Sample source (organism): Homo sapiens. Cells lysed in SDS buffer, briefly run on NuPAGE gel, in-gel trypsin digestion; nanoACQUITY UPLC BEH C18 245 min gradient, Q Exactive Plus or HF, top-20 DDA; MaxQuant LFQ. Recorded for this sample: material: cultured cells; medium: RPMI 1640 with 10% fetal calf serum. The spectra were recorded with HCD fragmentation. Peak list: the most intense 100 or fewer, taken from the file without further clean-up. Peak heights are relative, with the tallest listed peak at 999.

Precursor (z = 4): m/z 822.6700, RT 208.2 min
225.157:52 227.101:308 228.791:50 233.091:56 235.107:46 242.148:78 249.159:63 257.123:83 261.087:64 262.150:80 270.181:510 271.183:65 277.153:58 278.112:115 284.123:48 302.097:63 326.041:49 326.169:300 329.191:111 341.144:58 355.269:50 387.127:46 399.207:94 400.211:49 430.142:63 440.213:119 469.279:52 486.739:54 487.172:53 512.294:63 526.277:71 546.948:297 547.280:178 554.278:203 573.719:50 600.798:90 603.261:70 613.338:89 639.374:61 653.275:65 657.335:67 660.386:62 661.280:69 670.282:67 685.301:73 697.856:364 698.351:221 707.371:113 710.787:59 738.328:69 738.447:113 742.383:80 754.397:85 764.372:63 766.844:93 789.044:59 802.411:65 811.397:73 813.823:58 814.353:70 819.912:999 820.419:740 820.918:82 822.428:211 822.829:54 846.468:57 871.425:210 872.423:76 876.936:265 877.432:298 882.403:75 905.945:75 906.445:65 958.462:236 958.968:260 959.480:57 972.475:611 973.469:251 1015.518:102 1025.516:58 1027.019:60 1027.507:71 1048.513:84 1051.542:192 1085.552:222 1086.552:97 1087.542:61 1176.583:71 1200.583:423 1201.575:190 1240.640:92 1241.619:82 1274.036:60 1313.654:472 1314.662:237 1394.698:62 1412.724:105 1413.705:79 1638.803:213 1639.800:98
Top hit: GLVIQQVFDNGSIYNPEVLDITEETLHSR with an M+1 precursor [65%]; alternatively GLVIQQVFDN(+0.98)GSIYNPEVLDITEETLHSR [20%]
Protein: Large ribosomal subunit protein uL10 (RPLP0, P05388)
Observed mass: 3286.651 Da (M+1 peak)
Fragment ions, taking the likeliest candidate:
- 262.150: y2
- 399.207: y3
- 512.294: y4
- 613.338: y5
- 742.383: y6
- 871.425: y7
- 972.475: y8
- 486.739: y8++
- 1085.552: y9
- 1200.583: y10
- 600.798: y10++
- 1313.654: y11
- 657.335: y11++
- 1412.724: y12
- 1638.803: y14
- 819.912: y14++
- 546.948: y14+++
- 876.936: y15++
- 958.462: y16++
- 270.181: b3
- 639.374: b6
- 738.447: b7
- 1394.698: y12-H2O
- 697.856: y12-H2O++
- 811.397: y14-NH3++
- 1240.640: b12-H2O
- 1241.619: b12-NH3
- 227.101: int. PE
- 242.148: int. IQ
- 249.159: int. IY-CO
- 257.123: int. QQ
- 277.153: int. IY
- 278.112: int. YN
- 326.169: int. PEV
- 341.144: int. NPE
- 440.213: int. NPEV
- 554.278: int. PEVLD
- 271.183: b3 13C
- 400.211: y3 13C
- 547.280: y14+++ 13C
- 698.351: y12-H2O++ 13C
- 820.419: y14++ 13C
- 820.918: y14++ 13C2
- 872.423: y7 13C
- 877.432: y15++ 13C
- 958.968: y16++ 13C
- 1086.552: y9 13C
- 1314.662: y11 13C
- 1639.800: y14 13C